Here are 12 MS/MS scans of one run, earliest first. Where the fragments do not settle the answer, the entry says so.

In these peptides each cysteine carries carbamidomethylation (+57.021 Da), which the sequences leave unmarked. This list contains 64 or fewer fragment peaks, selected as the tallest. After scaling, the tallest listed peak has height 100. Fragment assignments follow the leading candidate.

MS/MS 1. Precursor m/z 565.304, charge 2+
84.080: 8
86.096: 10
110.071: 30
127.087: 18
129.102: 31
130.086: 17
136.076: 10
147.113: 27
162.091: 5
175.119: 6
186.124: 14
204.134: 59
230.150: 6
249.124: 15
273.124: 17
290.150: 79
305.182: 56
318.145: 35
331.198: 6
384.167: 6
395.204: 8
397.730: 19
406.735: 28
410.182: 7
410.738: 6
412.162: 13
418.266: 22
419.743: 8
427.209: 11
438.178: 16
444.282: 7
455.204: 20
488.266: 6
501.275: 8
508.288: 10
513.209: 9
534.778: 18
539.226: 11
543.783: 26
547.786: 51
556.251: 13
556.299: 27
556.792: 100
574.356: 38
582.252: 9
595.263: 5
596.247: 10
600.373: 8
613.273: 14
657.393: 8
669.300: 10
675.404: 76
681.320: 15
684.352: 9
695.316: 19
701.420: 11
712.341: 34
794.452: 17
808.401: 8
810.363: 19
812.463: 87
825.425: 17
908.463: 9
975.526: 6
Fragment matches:
147.11,y1 +K
204.13,y2 +G
305.18,y3 +T
418.27,y4 +L
574.36,y6 +GV
675.40,y7 +T
812.46,y8 +H
406.74,y8^2+
975.53,y9 +Y
488.27,y9^2+
318.15,b2 +(+26)-QY
455.20,b3 +H
556.25,b4 +T
613.27,b5 +G
712.34,b6 +V
825.43,b7 +L
129.10,y1-H2O
130.09,y1-NH3
186.12,y2-H2O
657.39,y7-H2O
794.45,y8-H2O
397.73,y8-H2O^2+
438.18,b3-NH3
539.23,b4-NH3
595.26,b5-H2O
596.25,b5-NH3
695.32,b6-NH3
808.40,b7-NH3
908.46,b8-H2O
127.09,a1
290.15,a2
427.21,a3
556.30,precursor-H2O^2+
556.79,precursor-NH3^2+
395.20,HTGV internal
84.08,Imm-K-NH3
86.10,Imm-L/I
110.07,Imm-H
136.08,Imm-Y
Peptide: (+26)-QYHTGVLTGK
Match probability: 90%
Explained intensity: 77%; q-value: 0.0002; Stretches of unproven order: none

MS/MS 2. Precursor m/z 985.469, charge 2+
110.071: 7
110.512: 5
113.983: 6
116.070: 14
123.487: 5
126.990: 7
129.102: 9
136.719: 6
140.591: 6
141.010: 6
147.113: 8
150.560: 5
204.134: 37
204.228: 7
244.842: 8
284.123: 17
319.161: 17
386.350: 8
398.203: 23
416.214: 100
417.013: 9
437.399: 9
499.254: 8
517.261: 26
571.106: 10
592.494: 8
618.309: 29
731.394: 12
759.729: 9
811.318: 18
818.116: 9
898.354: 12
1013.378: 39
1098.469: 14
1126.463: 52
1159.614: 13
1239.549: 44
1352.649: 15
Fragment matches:
147.11,y1 +K
204.13,y2 +G
319.16,y3 +D
416.21,y4 +P
517.26,y5 +T
618.31,y6 +T
731.39,y7 +I
1159.61,y11
811.32,b7
898.35,b8 +S
1013.38,b9 +D
1126.46,b10 +I
1239.55,b11 +I
129.10,y1-H2O
398.20,y4-H2O
499.25,y5-H2O
284.12,b3-H2O
1098.47,a10
110.07,Imm-H
Peptide: ASE(me)ENEHSDIIITTPDGK
Match probability: 80%

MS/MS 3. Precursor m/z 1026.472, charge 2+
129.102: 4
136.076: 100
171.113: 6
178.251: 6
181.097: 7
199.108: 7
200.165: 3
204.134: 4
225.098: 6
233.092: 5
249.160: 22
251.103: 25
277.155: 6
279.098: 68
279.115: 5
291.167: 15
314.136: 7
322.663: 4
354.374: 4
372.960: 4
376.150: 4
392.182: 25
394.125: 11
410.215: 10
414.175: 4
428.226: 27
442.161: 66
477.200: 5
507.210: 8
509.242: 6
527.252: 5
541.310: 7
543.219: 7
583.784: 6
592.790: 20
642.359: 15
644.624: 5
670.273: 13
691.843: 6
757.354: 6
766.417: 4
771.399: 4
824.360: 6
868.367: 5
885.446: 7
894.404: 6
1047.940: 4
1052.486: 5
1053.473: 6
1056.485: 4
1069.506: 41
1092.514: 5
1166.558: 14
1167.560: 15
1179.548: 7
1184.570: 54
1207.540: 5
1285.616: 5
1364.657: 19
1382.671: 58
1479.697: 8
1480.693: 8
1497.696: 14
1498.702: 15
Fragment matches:
204.13,y2 +GK
291.17,y3 +S
428.23,y4 +H
541.31,y5 +I
642.36,y6 +T
771.40,y7 +E
885.45,y8 +N
1184.57,y10 +PW(ox)
592.79,y10^2+
1285.62,y11 +T
1382.67,y12 +P
691.84,y12^2+
1497.70,y13 +D
279.10,b2 +YD
442.16,b3 +Y
670.27,b5 +ID
868.37,b7 +PT
129.10,y1-H2O
410.22,y4-H2O
1069.51,y9-H2O
1166.56,y10-H2O
583.78,y10-H2O^2+
1364.66,y12-H2O
1479.70,y13-H2O
251.10,a2
171.11,PT-CO internal
181.10,PT-H2O internal
199.11,PT internal
225.10,HS internal
249.16,YI-CO internal
277.16,YI internal
314.14,DPT internal
392.18,DYI internal
414.18,PW(ox)N internal
507.21,DYID internal
543.22,PW(ox)NE internal
757.35,PW(ox)NETI internal
136.08,Imm-Y
1167.56,y10-H2O isotope
1480.69,y13-H2O isotope
1498.70,y13 isotope
Peptide: YDYIDPTPW(ox)NETIHSGK
Match probability: 70%

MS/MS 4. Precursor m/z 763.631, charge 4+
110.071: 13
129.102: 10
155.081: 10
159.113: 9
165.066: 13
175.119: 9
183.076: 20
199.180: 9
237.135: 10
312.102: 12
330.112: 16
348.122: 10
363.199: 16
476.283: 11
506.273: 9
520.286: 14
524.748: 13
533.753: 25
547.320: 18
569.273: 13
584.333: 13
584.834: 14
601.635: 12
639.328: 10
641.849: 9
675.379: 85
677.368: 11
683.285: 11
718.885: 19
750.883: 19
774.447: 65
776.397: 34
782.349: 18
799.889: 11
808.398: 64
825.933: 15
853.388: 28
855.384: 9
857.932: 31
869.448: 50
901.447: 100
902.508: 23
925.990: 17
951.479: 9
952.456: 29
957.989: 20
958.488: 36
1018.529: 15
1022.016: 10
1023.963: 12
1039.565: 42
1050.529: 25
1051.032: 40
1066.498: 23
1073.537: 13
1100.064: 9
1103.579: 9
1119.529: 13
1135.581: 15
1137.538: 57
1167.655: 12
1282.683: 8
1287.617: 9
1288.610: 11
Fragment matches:
175.12,y1 +R
363.20,y3 +ST
476.28,y4 +L
547.32,y5 +A
675.38,y7 +GA
774.45,y8 +V
902.51,y9 +Q
1039.57,y10 +H
520.29,y10^2+
1167.66,y11 +K
584.33,y11^2+
1282.68,y12 +D
641.85,y12^2+
951.48,b10
1288.61,b26^2+
1066.50,b21-H2O^2+
506.27,PTHVA internal
110.07,Imm-H
584.83,y11^2+ isotope
Peptide: ASMPTHVAVGGALS(fo)VDM(ox)TDKHQVGAALSTR
Match probability: 20%
Runners-up: ASMPTHVAVGGALSVDM(ox)T(fo)DKHQVGAALSTR (confidence 10%)
The site of the modification is ambiguous.

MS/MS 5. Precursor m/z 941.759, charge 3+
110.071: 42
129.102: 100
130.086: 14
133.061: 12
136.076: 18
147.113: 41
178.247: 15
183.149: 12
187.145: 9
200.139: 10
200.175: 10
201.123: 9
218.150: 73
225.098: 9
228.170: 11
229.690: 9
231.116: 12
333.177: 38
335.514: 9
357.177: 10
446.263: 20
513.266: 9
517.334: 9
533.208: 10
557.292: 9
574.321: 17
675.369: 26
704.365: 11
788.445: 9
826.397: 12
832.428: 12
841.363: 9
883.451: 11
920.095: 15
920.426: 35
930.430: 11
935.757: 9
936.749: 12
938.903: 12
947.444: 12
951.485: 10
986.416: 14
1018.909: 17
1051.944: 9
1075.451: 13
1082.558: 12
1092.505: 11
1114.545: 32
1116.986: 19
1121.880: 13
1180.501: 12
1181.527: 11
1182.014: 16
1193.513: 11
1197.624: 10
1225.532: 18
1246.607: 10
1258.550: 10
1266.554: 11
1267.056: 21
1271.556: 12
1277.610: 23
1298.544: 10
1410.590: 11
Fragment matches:
147.11,y1 +K
218.15,y2 +A
333.18,y3 +D
446.26,y4 +L
574.32,y5 +Q
675.37,y6 +T
788.45,y7 +I
951.49,y8 +M(diox)
1114.55,y9 +Y
1277.61,y10 +Y
938.90,y15^2+
1116.99,y18^2+ +LQD
1181.53,y19^2+ +E
1298.54,y21^2+ +M(ox)S
228.17,b2 +KV
704.37,b6
832.43,b7 +Q
947.44,b8 +D
1193.51,b10 +MD
129.10,y1-H2O
130.09,y1-NH3
200.14,y2-H2O
201.12,y2-NH3
557.29,y5-NH3
1051.94,y17-NH3^2+
1266.55,y21-CH4SO^2+
883.45,b8-CH4SO
930.43,b8-NH3
1180.50,b19-H2O^2+
200.18,a2
920.43,precursor-CH4SO^3+
935.76,precursor-H2O^3+
225.10,SH internal
357.18,LQD internal
110.07,Imm-H
136.08,Imm-Y
1267.06,y21-CH4SO^2+ isotope
Peptide: KVM(ox)SELQDMDESHYYM(diox)ITQLDAK
Match probability: 90%
Explained intensity: 70%; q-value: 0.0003; Stretches of unproven order: K1-V2, M3-S4, M9-D10, E11-H13

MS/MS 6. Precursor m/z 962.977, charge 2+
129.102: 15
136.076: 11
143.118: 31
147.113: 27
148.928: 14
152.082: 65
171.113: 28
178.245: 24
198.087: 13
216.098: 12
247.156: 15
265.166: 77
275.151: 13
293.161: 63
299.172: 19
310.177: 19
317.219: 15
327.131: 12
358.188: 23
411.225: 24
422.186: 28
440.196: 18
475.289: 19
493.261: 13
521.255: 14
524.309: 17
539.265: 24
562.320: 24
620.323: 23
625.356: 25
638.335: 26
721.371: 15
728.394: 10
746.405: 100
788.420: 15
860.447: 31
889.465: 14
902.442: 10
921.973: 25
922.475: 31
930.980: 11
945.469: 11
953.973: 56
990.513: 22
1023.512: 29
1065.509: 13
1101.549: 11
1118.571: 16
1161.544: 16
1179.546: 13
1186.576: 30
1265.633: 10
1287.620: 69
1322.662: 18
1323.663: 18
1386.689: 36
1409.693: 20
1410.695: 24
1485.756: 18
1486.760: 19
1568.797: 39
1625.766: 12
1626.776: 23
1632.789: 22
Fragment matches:
147.11,y1 +K
317.22,y3 +GI
475.29,y5 +GT
562.32,y6 +S
746.41,y8 +PS
860.45,y9 +N
1023.51,y10 +Y
1186.58,y11 +Y
1287.62,y12 +T
1386.69,y13 +V
1485.76,y14 +V
1632.79,y15 +M(ox)
293.16,b2 +(ac)-HI
440.20,b3 +M(ox)
539.27,b4 +V
638.34,b5 +V
902.44,b7 +TY
1065.51,b8 +Y
1179.55,b9 +N
129.10,y1-H2O
728.39,y8-H2O
1568.80,y15-CH4SO
275.15,b2-H2O
422.19,b3-H2O
521.26,b4-H2O
620.32,b5-H2O
721.37,b6-H2O
1161.54,b9-H2O
152.08,a1
265.17,a2
930.98,precursor-CH4SO^2+
953.97,precursor-H2O^2+
143.12,GI-CO internal
171.11,GI internal
198.09,GTG-H2O internal
216.10,GTG internal
327.13,YY internal
136.08,Imm-Y
1486.76,y14 isotope
Peptide: (ac)-HIM(ox)VVTYYNPSSGTGIK
Match probability: 70%

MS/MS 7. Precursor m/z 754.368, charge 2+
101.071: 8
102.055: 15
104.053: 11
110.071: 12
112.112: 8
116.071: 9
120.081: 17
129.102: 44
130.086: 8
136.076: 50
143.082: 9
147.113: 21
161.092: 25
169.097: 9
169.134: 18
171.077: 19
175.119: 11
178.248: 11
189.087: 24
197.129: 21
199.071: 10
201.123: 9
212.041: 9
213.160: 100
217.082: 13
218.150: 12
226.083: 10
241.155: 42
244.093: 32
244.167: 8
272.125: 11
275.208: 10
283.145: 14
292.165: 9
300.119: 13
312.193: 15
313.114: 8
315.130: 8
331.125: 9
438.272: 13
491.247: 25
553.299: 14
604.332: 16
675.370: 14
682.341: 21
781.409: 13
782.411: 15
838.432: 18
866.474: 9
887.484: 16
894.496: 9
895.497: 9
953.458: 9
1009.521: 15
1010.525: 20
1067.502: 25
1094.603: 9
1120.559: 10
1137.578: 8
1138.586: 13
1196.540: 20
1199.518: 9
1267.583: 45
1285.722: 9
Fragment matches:
147.11,y1 +K
218.15,y2 +A
491.25,y5 +SAD
604.33,y6 +L
675.37,y7 +A
838.43,y8 +Y
953.46,y9 +D
1067.50,y10 +N
1196.54,y11 +E
1267.58,y12 +A
241.16,b2 +(+26)-TL
312.19,b3 +A
129.10,y1-H2O
130.09,y1-NH3
201.12,y2-NH3
213.16,a2
226.08,EN-H2O internal
244.09,EN internal
315.13,AEN internal
102.06,Imm-E
136.08,Imm-Y
Peptide: (+26)-TLAENDYALSADAK
Match probability: 60%

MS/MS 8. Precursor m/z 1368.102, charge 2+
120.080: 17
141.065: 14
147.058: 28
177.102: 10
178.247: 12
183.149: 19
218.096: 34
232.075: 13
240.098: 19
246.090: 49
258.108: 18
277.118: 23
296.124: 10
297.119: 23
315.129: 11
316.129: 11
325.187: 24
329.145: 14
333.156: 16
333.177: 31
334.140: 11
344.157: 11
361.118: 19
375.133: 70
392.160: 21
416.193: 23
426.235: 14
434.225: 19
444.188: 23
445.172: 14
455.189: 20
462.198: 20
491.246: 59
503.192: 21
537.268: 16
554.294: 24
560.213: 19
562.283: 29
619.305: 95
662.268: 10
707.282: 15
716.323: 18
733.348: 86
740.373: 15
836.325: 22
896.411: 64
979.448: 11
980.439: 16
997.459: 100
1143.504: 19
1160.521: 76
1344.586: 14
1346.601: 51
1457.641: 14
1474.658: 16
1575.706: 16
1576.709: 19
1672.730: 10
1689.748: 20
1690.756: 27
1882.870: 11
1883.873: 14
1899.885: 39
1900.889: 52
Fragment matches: none
Peptide: not identified

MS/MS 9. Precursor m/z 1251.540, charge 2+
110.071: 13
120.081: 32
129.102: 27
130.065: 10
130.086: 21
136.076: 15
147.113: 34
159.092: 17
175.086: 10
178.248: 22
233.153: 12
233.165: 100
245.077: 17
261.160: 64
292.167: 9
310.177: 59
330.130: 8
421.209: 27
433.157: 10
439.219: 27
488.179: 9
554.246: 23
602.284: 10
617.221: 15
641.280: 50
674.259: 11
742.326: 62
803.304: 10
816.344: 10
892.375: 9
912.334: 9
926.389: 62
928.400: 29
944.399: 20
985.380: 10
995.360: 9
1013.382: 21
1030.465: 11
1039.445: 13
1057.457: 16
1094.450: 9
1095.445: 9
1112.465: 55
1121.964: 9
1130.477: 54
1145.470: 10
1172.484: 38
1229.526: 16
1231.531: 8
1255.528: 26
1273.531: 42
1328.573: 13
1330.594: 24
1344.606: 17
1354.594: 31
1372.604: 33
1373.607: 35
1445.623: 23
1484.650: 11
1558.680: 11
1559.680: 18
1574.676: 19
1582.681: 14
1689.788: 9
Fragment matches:
147.11,y1 +K
310.18,y2 +Y
439.22,y3 +E
554.25,y4 +D
641.28,y5 +S
742.33,y6 +T
944.40,y7 +W(ox)
1130.48,y8 +W
1330.59,y10 +TV
1445.62,y11 +D
1582.68,y12 +H
892.38,y14^2+ +NS
261.16,b2 +FI
1057.46,b9
1172.48,b10 +D
1273.53,b11 +T
1372.60,b12 +V
1558.68,b13 +W
129.10,y1-H2O
130.09,y1-NH3
292.17,y2-H2O
421.21,y3-H2O
926.39,y7-H2O
1112.47,y8-H2O
816.34,b7-NH3
1039.45,b9-H2O
1255.53,b11-H2O
1354.59,b12-H2O
233.17,a2
1344.61,a12
245.08,DE internal
330.13,VDD internal
433.16,TSDE internal
110.07,Imm-H
120.08,Imm-F
136.08,Imm-Y
159.09,Imm-W
1373.61,b12 isotope
1559.68,b13 isotope
Peptide: FIVDDENSHDTVWW(ox)TSDEYK
Match probability: 50%
Runners-up: FIVDDENSHDTVW(ox)WTSDEYK (confidence 25%)
The site of the modification is ambiguous.

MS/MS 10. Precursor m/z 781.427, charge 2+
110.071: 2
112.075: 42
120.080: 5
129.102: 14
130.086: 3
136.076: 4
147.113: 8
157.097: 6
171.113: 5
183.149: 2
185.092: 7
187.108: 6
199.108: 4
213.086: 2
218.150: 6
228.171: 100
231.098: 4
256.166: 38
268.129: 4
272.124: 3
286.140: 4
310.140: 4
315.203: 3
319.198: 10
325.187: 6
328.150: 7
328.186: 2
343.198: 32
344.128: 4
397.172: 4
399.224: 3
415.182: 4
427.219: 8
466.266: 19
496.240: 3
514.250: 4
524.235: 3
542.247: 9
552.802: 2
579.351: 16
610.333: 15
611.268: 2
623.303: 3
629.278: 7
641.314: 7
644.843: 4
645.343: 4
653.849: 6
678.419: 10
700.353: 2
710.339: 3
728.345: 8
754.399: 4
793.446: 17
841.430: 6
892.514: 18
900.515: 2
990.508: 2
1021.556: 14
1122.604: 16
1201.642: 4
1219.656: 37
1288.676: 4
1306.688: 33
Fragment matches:
147.11,y1 +K
218.15,y2 +A
319.20,y3 +T
466.27,y4 +F
579.35,y5 +I
678.42,y6 +V
793.45,y7 +D
892.51,y8 +V
1021.56,y9 +E
1122.60,y10 +T
1219.66,y11 +P
610.33,y11^2+
1306.69,y12 +S
653.85,y12^2+
256.17,b2 +K(fo)V
343.20,b3 +S
130.09,y1-NH3
552.80,y10-H2O^2+
1201.64,y11-H2O
1288.68,y12-H2O
644.84,y12-H2O^2+
325.19,b3-H2O
129.10,a1
228.17,a2
315.20,a3
157.10,SP-CO internal
171.11,PT-CO internal
185.09,SP internal
187.11,VS internal
199.11,PT internal
213.09,TE-H2O internal
231.10,TE internal
268.13,SPT-H2O internal
286.14,SPT internal
310.14,PTE-H2O internal
328.15,PTE internal
328.19,DVI internal
415.18,SPTE internal
427.22,PTEV internal
542.25,PTEVD internal
641.31,PTEVDV internal
120.08,Imm-F
645.34,y12-H2O^2+ isotope
Peptide: K(fo)VSPTEVDVIFTAK
Match probability: 90%
Explained intensity: 82%; Stretches of unproven order: K1-V2

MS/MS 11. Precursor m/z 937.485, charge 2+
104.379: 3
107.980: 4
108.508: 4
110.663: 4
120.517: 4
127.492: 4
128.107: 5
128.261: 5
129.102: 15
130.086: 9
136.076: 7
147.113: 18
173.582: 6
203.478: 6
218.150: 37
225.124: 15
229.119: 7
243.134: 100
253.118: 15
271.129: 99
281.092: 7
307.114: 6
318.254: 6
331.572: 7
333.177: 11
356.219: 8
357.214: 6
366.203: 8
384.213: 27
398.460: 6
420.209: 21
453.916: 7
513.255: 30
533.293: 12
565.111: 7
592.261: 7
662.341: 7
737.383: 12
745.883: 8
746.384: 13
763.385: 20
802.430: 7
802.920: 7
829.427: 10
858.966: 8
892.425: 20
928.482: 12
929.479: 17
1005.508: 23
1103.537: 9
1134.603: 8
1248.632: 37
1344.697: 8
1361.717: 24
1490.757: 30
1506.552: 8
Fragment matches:
147.11,y1 +K
218.15,y2 +A
333.18,y3 +D
420.21,y4 +S
533.29,y5 +L
662.34,y6 +E
763.39,y7 +T
892.43,y8 +E
1005.51,y9 +L
1248.63,y11 +DK
1361.72,y12 +I
1490.76,y13 +E
745.88,y13^2+
802.43,y14^2+ +I
858.97,y15^2+ +L
271.13,b2 +(ac)-DL
384.21,b3 +I
513.26,b4 +E
129.10,y1-H2O
130.09,y1-NH3
1344.70,y12-NH3
253.12,b2-H2O
366.20,b3-H2O
243.13,a2
356.22,a3
928.48,precursor-H2O^2+
229.12,ID internal
357.21,IDK internal
746.38,y13^2+ isotope
Peptide: (ac)-DLIEIDKLETELSDAK
Match probability: 85%
Explained intensity: 77%; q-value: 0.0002; Stretches of unproven order: D6-K7

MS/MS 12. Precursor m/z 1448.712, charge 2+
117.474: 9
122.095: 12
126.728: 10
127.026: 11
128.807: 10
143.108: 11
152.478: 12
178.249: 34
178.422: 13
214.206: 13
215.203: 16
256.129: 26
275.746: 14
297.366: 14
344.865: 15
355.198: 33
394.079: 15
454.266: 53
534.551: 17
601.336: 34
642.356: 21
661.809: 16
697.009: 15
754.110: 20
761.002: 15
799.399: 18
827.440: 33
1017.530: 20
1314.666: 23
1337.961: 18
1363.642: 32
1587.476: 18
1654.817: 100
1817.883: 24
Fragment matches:
642.36,y6
827.44,y8 +GQ
1314.67,y13
1654.82,y16 +PGW
1817.88,y17 +Y
256.13,b3 +(ac)-GGV
355.20,b4 +V
454.27,b5 +V
601.34,b6 +F
799.40,b8-H2O
Peptide: (ac)-GGVVVFSEVYYPGWSATIDGQPAELGR
Match probability: 40%

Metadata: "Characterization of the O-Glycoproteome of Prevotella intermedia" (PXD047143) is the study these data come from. The origin of the sample is Prevotella intermedia ATCC 25611 = DSM 20706. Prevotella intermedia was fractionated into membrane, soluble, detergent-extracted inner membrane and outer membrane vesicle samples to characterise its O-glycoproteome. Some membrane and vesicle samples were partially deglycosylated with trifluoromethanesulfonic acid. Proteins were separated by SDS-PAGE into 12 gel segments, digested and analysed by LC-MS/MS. Experimental condition: strain: ATCC 25611. Proteolysis was carried out with trypsin. These spectra were measured on Orbitrap Fusion Lumos.